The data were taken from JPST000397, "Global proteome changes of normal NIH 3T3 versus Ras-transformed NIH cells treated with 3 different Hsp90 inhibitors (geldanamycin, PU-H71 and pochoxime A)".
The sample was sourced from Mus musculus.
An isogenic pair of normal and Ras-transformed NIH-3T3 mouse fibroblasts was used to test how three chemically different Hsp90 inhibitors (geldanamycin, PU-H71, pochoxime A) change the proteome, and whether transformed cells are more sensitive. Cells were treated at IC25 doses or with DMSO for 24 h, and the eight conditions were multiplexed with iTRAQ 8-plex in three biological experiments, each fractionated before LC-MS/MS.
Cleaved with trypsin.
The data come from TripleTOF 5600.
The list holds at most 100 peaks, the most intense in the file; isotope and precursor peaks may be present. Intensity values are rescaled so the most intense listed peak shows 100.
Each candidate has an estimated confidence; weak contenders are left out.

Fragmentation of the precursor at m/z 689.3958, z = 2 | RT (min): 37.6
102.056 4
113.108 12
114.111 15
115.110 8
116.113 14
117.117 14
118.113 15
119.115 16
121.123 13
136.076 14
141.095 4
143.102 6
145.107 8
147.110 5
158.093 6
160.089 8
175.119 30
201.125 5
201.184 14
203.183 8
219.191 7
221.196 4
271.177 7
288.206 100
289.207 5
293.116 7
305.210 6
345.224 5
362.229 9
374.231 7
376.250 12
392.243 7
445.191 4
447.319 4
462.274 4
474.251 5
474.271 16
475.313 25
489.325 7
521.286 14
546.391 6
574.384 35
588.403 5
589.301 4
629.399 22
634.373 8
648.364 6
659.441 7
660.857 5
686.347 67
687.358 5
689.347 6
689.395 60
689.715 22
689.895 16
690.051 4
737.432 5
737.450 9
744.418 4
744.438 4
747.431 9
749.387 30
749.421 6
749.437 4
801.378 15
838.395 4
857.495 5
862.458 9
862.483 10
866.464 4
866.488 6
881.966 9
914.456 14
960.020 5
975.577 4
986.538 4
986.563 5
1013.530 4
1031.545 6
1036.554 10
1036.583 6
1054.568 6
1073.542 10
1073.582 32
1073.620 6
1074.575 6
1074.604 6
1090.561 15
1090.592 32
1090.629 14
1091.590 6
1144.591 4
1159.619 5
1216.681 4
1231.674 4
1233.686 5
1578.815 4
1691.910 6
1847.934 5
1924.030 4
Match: [iTRAQ8plex]-SELDLLDIR
Probability correct: 0.50
Competing matches: [iTRAQ8plex]-SEIDLLDIR - 0.50
Fragment assignments (best match): 102.056: immonium E, 113.108: tag reporter, 114.111: tag reporter, 115.110: tag reporter, 116.113: tag reporter, 117.117: tag reporter, 118.113: tag reporter, 119.115: tag reporter, 121.123: tag reporter, 158.093: y1-NH3, 175.119: y1, 271.177: y2-NH3, 288.206: y2, 289.207: y2 iso1, 392.243: b1, 521.286: b2, 629.399: y5, 634.373: b3, 689.395: parent^2, 689.895: parent^2 iso1, 744.418: y6, 749.387: b4, 857.495: y7, 862.483: b5, 975.577: b6, 986.563: y8, 1090.592: b7, 1091.590: b7 iso1